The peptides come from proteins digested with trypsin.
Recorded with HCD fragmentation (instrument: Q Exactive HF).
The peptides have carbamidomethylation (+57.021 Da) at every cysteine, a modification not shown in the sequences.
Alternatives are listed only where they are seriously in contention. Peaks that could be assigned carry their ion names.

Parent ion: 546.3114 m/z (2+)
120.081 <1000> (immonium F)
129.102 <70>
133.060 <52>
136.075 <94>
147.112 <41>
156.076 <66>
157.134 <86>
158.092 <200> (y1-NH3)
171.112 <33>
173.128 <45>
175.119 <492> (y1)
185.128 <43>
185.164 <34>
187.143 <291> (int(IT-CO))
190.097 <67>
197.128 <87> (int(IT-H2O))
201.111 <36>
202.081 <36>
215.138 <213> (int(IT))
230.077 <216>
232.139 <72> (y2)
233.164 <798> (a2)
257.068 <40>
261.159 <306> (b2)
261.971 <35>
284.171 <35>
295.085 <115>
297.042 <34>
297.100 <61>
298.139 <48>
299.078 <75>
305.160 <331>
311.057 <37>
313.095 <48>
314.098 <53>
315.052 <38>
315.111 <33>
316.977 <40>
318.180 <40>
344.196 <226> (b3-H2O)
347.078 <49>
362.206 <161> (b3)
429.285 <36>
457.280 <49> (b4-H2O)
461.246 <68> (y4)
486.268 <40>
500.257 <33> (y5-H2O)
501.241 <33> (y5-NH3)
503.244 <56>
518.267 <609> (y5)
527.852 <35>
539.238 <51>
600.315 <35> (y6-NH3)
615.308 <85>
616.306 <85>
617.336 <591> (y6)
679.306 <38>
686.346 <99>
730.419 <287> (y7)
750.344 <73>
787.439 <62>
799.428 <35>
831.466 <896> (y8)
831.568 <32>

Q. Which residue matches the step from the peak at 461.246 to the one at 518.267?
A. Gap 57.021: glycine (G), residue mass 57.021.

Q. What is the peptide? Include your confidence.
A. FITLVGTQGR
How sure: very high, 99%

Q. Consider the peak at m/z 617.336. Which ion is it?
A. The annotation at m/z 617.336 is y6, which stands for the last 6 residues (VGTQGR), charge 1+.

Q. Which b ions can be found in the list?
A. b2 and b3.